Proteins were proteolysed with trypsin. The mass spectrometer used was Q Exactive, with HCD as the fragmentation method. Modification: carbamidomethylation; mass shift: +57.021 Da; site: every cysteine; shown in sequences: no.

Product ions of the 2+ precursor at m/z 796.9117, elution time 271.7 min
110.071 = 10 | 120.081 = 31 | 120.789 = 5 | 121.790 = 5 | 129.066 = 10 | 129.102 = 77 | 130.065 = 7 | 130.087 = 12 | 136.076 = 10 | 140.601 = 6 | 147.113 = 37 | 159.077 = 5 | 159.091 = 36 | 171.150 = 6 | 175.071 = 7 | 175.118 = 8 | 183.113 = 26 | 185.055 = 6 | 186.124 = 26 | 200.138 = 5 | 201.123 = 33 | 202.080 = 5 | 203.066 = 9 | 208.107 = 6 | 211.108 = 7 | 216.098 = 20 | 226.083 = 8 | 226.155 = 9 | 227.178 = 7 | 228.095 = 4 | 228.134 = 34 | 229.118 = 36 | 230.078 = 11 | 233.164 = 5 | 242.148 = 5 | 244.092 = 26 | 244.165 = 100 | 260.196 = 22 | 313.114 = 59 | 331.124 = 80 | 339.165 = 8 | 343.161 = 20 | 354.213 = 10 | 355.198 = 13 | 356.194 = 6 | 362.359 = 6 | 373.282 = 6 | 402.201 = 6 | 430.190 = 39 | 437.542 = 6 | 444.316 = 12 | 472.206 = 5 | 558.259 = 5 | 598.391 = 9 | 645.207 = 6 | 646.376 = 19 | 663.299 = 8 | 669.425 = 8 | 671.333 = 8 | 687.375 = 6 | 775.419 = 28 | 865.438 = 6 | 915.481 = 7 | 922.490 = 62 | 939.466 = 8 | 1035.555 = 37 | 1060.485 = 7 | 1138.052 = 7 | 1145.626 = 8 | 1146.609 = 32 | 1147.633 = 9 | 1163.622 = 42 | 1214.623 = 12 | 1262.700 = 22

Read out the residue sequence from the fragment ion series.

The precursor is at m/z 796.9117, its charge is 2+, and its neutral mass is 1591.809 Da.

y fragments, read from the C-terminus, starting with one water and one proton (19.018):
y1 147.113: +128.095 = K
y2 260.196: +113.083 = L/I
y3 373.282: +113.086 = L/I
y4 444.316: +71.034 = A
y6 646.376: +202.060 = a gap, perhaps A + M, or D + S
y7 775.419: +129.043 = E
y8 922.490: +147.071 = F
y9 1035.555: +113.065 = L/I
y10 1163.622: +128.067 = Q
y11 1262.700: +99.078 = V
Interval from the last y ion to the full peptide (MH+): 330.12 = a gap of unknown composition

The b ions, taken from the N-terminus, build up from a proton (1.007):
b2 203.066: +202.059 = a gap, perhaps A + M, or D + S
b3 331.124: +128.058 = Q
b4 430.190: +99.066 = V
b5 558.259: +128.069 = Q
b6 671.333: +113.074 = L/I

Result: <202.059>QVQLFE<202.060>ALLK, incomplete where a mass is shown. Read L as L or I.

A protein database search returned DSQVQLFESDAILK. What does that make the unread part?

202.059: DS, 202.059 by calculation
202.060: SD, 202.059 by calculation
The peptide's calculated mass is 1591.809 Da.

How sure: confident, 99%
Matched peaks: 120.081 = imm. F, 129.102 = y1-18, 130.087 = y1-17, 147.113 = y1, 175.071 = a2, 185.055 = b2-18, 200.138 = internal QV-28, 203.066 = b2, 216.098 = internal SQ, 228.134 = internal QV, 242.148 = internal QL, 260.196 = y2, 313.114 = b3-18, 331.124 = b3, 356.194 = internal QVQ, 373.282 = y3, 430.190 = b4, 444.316 = y4, 558.259 = b5, 646.376 = y6, 671.333 = b6, 687.375 = y12-17^2, 775.419 = y7, 922.490 = y8, 1035.555 = y9, 1145.626 = y10-18, 1146.609 = y10-17, 1163.622 = y10, 1262.700 = y11
Probable second peptide in the scan: IDNESVESGKLEDDWALLQPK, charge 3, m/z 796.06; its peaks: 229.118 = b2, 244.165 = y2, 343.161 = b3, 472.206 = b4, 598.391 = y5, 669.425 = y6